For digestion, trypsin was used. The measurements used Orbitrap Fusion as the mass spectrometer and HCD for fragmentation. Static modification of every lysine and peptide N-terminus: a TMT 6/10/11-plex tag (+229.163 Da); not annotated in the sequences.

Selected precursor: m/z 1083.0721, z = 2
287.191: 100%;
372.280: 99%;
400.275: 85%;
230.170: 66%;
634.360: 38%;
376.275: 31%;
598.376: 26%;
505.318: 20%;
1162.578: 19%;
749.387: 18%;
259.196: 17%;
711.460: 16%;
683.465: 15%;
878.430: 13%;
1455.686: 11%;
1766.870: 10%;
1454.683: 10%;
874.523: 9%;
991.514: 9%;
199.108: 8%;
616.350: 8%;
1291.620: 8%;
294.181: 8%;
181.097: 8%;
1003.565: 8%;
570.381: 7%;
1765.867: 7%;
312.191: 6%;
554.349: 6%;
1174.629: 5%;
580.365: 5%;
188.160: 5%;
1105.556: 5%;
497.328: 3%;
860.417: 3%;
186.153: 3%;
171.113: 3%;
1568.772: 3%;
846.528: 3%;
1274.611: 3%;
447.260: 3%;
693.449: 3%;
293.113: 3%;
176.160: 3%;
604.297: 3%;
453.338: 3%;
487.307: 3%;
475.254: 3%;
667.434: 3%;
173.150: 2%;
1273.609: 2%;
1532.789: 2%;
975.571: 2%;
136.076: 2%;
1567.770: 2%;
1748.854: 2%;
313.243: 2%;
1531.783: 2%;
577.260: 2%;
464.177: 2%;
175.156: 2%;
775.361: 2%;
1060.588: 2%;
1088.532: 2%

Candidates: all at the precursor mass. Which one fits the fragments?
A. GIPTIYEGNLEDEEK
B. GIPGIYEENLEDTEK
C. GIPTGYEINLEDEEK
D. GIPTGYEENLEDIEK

A fits best. b and y ions matched to peaks: 22 for A, 8 for B, 16 for C and 9 for D.

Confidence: secure, 99%
Fragment ions: y1 = 376.275, y2 = 505.318, y3 = 634.360, y4 = 749.387, y5 = 878.430, y6 = 991.514, y7 = 1105.556, y8 = 1162.578, y9 = 1291.620, y10 = 1454.683, y11 = 1567.770, y13 = 1765.867, b1 = 287.191, b2 = 400.275, b3 = 497.328, b4 = 598.376, b5 = 711.460, b6 = 874.523, b7 = 1003.565, b8 = 1060.588, b9 = 1174.629, b12 = 1531.783, y2-H2O = 487.307, y3-H2O = 616.350, y5-H2O = 860.417, y7-NH3 = 1088.532, y9-H2O = 1273.609, y13-NH3 = 1748.854, b4-H2O = 580.365, b5-H2O = 693.449, a1 = 259.196, a2 = 372.280, a4 = 570.381, a5 = 683.465, a6 = 846.528, a7 = 975.571, internal PT-CO = 171.113, internal PT-H2O = 181.097, internal PT = 199.108, internal YE = 293.113, internal IPT-H2O = 294.181, internal IPT = 312.191, internal YEGN = 464.177, internal PTIY = 475.254, internal PTIYE = 604.297, Y immonium = 136.076, whole tag = 230.170, y9-H2O 13C = 1274.611, y10 13C = 1455.686, b12 13C = 1532.789, y11 13C = 1568.772, y13 13C = 1766.870